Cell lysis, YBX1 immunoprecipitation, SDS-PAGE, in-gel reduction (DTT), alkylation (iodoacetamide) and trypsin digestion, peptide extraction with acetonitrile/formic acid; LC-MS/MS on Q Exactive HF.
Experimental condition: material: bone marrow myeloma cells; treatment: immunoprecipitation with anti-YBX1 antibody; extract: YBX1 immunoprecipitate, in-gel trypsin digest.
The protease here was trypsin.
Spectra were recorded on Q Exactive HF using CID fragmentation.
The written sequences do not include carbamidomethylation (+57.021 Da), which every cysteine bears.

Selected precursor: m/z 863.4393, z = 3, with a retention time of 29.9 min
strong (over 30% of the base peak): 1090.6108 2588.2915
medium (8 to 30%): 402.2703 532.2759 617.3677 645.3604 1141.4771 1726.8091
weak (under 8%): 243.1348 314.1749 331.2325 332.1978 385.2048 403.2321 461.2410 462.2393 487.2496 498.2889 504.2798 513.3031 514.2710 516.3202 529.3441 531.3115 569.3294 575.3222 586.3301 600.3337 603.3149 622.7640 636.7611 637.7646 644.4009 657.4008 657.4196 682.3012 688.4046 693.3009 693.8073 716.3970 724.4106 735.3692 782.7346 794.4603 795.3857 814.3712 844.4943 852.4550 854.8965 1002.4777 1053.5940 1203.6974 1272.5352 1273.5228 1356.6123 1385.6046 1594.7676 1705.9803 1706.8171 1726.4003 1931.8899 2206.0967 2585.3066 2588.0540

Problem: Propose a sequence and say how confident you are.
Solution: IEAAHCLACDMLIPAQHQLLQR [confident]

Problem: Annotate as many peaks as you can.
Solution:
ion	m/z
parent	2588.2915
y9	1090.6108
b10	1141.4771
y10	1203.6974
b6	682.3012
b2	243.1348
b3	314.1749
y6	794.4603
b12 2+ isotope	693.8073
b11	1272.5352
b12 2+	693.3009
b11 2+	636.7611
b7	795.3857
b17	1931.8899
y4	529.3441
y5	657.4008
b12	1385.6046
y12 2+	724.4106
b4	385.2048

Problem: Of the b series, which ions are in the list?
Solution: b2, b3, b4, b6, b7, b10, b11, b12 and b17.

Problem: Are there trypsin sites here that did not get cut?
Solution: The peptide contains none.